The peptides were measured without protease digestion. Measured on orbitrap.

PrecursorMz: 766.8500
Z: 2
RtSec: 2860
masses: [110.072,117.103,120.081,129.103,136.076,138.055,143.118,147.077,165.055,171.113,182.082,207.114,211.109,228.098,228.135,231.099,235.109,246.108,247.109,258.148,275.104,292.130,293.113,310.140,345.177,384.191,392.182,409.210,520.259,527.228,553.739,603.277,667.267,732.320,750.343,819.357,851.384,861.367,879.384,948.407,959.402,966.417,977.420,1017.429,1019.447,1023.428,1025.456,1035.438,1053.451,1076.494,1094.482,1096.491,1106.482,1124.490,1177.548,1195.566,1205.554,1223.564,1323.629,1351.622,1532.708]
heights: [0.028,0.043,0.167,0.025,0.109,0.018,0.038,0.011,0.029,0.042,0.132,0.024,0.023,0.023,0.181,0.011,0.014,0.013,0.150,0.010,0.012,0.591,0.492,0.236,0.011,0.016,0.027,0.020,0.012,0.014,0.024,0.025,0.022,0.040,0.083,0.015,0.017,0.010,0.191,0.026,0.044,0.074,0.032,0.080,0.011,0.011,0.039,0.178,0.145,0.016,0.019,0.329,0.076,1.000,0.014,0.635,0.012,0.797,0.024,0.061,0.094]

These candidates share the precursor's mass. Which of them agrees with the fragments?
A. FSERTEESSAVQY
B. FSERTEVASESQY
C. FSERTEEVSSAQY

Best fit: A

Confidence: 0.99
Marked peaks: F immonium 120.081, Y immonium 136.076, int(AV-CO) 143.118, int(AV) 171.113, y1 182.082, a2 207.114, int(SSA-H2O) 228.098, int(VQ) 228.135, int(TE) 231.099, b2 235.109, int(SSA) 246.108, int(SAV) 258.148, y2-H2O 292.130, y2-NH3 293.113, y2 310.140, int(SSAV) 345.177, y3-NH3 392.182, y3 409.210, b4 520.259, b9 2+ 527.228, b10-H2O 2+ 553.739, b6 750.343, b7-H2O 861.367, b7 879.384, b8-H2O 948.407, b8 966.417, a9 1025.456, b9-H2O 1035.438, b9 1053.451, a10 1096.491, b10-H2O 1106.482, b10 1124.490, a11 1195.566, b11-H2O 1205.554, b11 1223.564, a12 1323.629, b12 1351.622